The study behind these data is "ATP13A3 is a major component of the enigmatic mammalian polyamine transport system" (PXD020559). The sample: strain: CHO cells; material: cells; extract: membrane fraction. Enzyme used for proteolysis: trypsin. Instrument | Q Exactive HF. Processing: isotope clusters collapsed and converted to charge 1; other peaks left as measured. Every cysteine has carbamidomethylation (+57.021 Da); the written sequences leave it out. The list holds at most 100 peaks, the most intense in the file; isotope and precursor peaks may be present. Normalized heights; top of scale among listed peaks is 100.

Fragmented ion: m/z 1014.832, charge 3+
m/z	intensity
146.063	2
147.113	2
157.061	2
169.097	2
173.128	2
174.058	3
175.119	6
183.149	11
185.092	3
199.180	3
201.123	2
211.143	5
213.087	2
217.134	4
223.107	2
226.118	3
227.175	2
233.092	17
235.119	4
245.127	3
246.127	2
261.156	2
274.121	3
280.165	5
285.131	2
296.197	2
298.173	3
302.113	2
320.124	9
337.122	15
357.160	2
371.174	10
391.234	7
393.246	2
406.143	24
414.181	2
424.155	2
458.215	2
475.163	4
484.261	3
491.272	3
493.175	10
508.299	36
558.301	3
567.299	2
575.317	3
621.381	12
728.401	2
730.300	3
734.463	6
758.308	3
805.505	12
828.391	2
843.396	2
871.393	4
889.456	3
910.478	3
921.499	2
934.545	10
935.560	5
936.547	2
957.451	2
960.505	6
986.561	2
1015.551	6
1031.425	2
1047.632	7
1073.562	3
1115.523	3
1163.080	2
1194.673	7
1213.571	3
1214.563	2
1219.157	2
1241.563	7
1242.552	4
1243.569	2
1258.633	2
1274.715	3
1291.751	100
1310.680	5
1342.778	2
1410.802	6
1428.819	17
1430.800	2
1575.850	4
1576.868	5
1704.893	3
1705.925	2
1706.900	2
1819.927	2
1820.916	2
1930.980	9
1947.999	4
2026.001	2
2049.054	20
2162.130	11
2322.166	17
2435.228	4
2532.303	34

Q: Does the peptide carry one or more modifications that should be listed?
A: Yes, record acetylation on the N-terminus.

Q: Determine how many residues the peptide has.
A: Peptide length = 25 residues.

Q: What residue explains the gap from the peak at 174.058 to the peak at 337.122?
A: The residue mass of tyrosine (Y) is 163.063, which matches the gap of 163.064.

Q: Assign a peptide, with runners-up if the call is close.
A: (ac)-MYSSPLCLTQDEFHPFIEALLPHVR
Certainty: 0.99

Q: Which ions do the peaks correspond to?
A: a1 = 146.063, b1 = 174.058, y1 = 175.119, int PL-CO = 183.149, int SP = 185.092, int LL-CO = 199.180, int PL = 211.143, int PF-CO = 217.134, int LL = 227.175, int HP = 235.119, int PF = 245.127, int LC-CO = 246.127, int LC = 274.121, b2 = 337.122, int PLC = 371.174, b3-H2O = 406.143, b3 = 424.155, int PLCL = 484.261, y4-NH3 = 491.272, b4-H2O = 493.175, y4 = 508.299, y5 = 621.381, y6 = 734.463, y7 = 805.505, y15++ = 910.478, y8 = 934.545, y9 = 1047.632, y11-NH3 = 1274.715, y11 = 1291.751, y12-H2O = 1410.802, y12 = 1428.819, y15 = 1819.927, y15 iso1 = 1820.916, y16-NH3 = 1930.980, y16 = 1947.999, y17 = 2049.054, y18 = 2162.130, y19 = 2322.166, y20 = 2435.228, y21 = 2532.303